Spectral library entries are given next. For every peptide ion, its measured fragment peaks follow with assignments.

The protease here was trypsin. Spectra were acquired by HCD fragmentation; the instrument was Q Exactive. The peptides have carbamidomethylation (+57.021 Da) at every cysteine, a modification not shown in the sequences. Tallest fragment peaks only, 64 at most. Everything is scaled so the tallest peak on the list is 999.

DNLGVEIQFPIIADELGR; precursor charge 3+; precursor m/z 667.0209
147.1128 40
159.0916 82
167.0554 98
169.1337 161
173.1286 70
183.1129 40
183.1494 126
187.0712 118
197.1286 39
200.1392 150
201.1232 170
204.1344 134
211.1444 79
213.0505 35 b2-NH3
215.1387 66
225.0431 125
228.1341 40
229.1186 37
230.0772 297 b2
239.0951 96
285.0096 87
286.1399 152 int(GVE)
298.1758 33
299.0617 80
315.1665 111 a3
326.1718 60
333.1768 88
341.0179 74
343.1606 73 b3
353.1822 35 int(EIQ-H2O)
355.0692 213
359.0284 999
369.1769 34
371.1920 33 int(EIQ)
383.1556 72 b4-NH3
387.1868 106
418.9948 32
429.0887 175
432.2455 87
474.2674 131 y4
492.2799 65 y9++
499.2510 33 b5
588.3341 94
589.2957 127 y5
611.2682 34 b6-NH3
660.3318 245 y6
687.4037 69
697.3557 36
708.3748 72
757.9052 33
758.4092 36
773.4150 330 y7
806.4335 290
806.9352 326
816.4449 40
856.9572 68
857.4595 147
886.4995 113 y8
915.5164 38
983.5529 325 y9
990.5026 31
1104.6237 35
1130.6130 114 y10
1157.6531 37
Confidence in the match: firm, 99%

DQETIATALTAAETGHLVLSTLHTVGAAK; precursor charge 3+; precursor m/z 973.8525
209.0553 70
213.0867 104 int(ET-H2O)
215.1388 94 int(TI)
226.0819 126 b2-H2O
226.1182 108
227.0659 283 b2-NH3
231.0974 71 int(ET)
241.0814 73
244.0925 999 b2
258.1083 75 int(QE)
268.1651 80 int(TIA-H2O)
272.1714 145
286.1755 71 int(TIA)
326.1706 91
346.2081 257 y4
356.1083 128 b3-NH3
357.2123 79 int(IATA)
373.1347 346 b3
439.1449 177
440.2503 79
445.2764 155 y5
456.1720 709 b4-H2O
457.1538 68 b4-NH3
474.1826 278 b4
511.2873 73
546.3248 200 y6
569.2556 233 b5-H2O
640.2892 76 b6-H2O
683.3828 190 y7
758.4123 85
779.3649 109
863.4239 160
878.4354 173
897.5134 84 y9
902.9991 78 y18++
938.5181 93 y19++
965.5054 72
984.5475 176 y10
989.0420 194 y20++
1045.5802 219 y21++
1081.1029 178 y22++
1097.6327 217 y11
1101.5685 94
1131.6263 246 y23++
1132.1270 394 y23++ 13C
1147.5759 69
1158.1389 89 y24-H2O++
1158.6431 153 y24-H2O++ 13C
1167.1449 462 y24++
1196.7003 227 y12
1200.6530 348
1223.6875 114 y25++
1224.1879 201 y25++ 13C
1274.2096 85 y26++
1274.7107 185 y26++ 13C
1309.7844 149 y13
1446.8491 88 y14
1503.8639 127 y15
1604.9132 136 y16
1733.9532 85 y17
1734.9557 108 y17 13C
1804.9937 92 y18
1877.0314 82
1978.0819 81
Confidence in the match: firm, 99%

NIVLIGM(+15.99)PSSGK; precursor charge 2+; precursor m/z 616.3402
86.0969 381 Imm-L/I
87.0557 18 a1
88.0398 28
102.0554 46
110.0716 334
120.0808 23
129.1024 155 y1-H2O
130.0863 100 y1-NH3
136.0757 177
141.1023 48
147.1128 138 y1
155.1179 93
159.0916 20
183.1128 103
185.0919 21 int(PS)
185.1648 100 int(IV-CO)
187.1443 19
199.1808 18
200.1393 999 a2
204.1345 17 y2
213.1596 100 int(IV)
228.1342 566 b2
240.1341 29
249.1596 88
251.1497 37
258.1447 58
268.1653 21
272.1753 17
276.1550 50
291.1662 49 y3
296.1502 39
310.1769 19 b3-NH3
324.1457 43
327.2025 346 b3
341.2178 18
347.1563 16
347.1919 36
357.1765 22
359.1348 17
396.2025 30
414.2132 137
440.2862 58 b4
457.2407 31 y5-H2O
460.2762 35
475.2510 303 y5
478.2352 162
485.2833 33
496.1939 21
556.3196 39
622.2860 33 y6
632.3243 82
669.4050 26
679.3078 180 y7
728.3941 92 y8-CH4SO
772.3383 16
792.3917 148 y8
809.3558 21
818.4039 123
841.4771 108 y9-CH4SO
905.4754 136 y9
933.4447 27
940.5456 133 y10-CH4SO
955.4628 43
1004.5442 118 y10
Confidence in the match: firm, 99%

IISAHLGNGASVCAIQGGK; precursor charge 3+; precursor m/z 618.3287
129.1022 147 y1-H2O
130.0862 56 y1-NH3
133.0430 123 Imm-C(cam)
147.1127 98 y1
159.1127 202
175.1186 47
187.1076 58 y2-NH3
199.1803 999 a2
204.0801 136 int(CA-CO)
204.1339 108 y2
223.1551 69 int(HL-CO)
225.1957 45
227.1752 277 b2
232.0748 229 int(CA)
243.1085 61 int(NGA)
251.1500 83 int(HL)
261.1554 495 y3
278.1248 101 int(SAH-H2O)
296.1350 446 int(SAH)
327.1657 56
331.1428 52 int(VCA)
345.1588 173 int(CAI)
367.1861 113 y7++
371.2031 212 y4-H2O
372.1869 403 y4-NH3
381.2244 77
389.2137 428 y4
409.2187 210 int(ISAH)
418.1754 55 int(ASVC)
466.2396 60
473.2164 58 int(CAIQ)
494.3082 127 a5
502.2990 299 y5
522.3043 180 b5
573.3349 428 y6
580.2838 68
635.3871 135 b6
637.3049 184
663.3675 44
708.3422 101
716.3380 73 y7-NH3
733.3648 886 y7
750.3927 63
777.3636 171
795.3741 56
805.3959 48 y17-NH3++
806.4526 54 b8
813.9041 56 y17++
821.4261 58
832.4341 182 y8
861.4801 86
862.4816 118
863.4736 252 b9
890.4414 47
919.4658 224 y9
934.5091 180 b10
944.5154 53
945.5227 82
1003.5308 260 b11-H2O
1009.5200 84
1021.5428 133 b11
1102.5995 43 b12-H2O
1218.5886 137 y13
1331.6747 49 y14
Confidence in the match: firm, 99%